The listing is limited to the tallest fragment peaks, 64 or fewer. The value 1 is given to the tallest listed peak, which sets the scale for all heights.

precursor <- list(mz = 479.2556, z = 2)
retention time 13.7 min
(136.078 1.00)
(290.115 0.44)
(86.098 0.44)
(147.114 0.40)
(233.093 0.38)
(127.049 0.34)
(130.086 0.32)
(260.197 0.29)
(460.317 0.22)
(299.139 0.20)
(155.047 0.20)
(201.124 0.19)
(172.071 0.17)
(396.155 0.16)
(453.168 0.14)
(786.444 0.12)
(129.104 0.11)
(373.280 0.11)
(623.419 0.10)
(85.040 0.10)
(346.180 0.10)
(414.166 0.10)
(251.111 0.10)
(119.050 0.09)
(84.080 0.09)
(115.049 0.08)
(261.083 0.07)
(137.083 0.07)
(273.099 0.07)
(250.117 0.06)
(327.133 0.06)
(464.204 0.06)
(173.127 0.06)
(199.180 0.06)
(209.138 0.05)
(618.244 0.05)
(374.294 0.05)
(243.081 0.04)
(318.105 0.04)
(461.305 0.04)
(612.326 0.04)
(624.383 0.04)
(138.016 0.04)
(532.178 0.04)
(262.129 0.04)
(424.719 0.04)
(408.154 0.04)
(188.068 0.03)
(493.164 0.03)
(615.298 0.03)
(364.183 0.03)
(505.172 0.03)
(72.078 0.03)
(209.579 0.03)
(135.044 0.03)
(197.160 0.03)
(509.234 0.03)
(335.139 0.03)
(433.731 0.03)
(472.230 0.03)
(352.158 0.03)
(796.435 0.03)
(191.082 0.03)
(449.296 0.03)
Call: GNYYSLIK (very high, 99%)
Calculated mass: 956.4967 Da
Share of listed intensity explained: 60%
Peak labels: Imm-K-NH3 = 84.080 | Imm-L/I = 86.098 | y1-H2O = 129.104 | y1-NH3 = 130.086 | Imm-Y = 136.078 | Imm-Y iso1 = 137.083 | y1 = 147.114 | b2-NH3 = 155.047 | b2 = 172.071 | internal SL-CO = 173.127 | internal SL = 201.124 | y2 = 260.197 | internal YY-CO = 299.139 | b3-NH3 = 318.105 | internal YY = 327.133 | b3 = 335.139 | internal YSL-H2O = 346.180 | internal YSL = 364.183 | y3 = 373.280 | internal YYS-H2O = 396.155 | internal YYS = 414.166 | y4 = 460.317 | y6 = 786.444

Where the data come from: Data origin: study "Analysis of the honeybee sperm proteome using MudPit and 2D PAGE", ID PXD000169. This sample is of Apis mellifera origin. Sample conditions: material: sperm; time: adult male, 2-3 weeks after emergence; method: MudPIT, strong cation exchange then C18, Agilent QTOF. Proteins were digested with trypsin.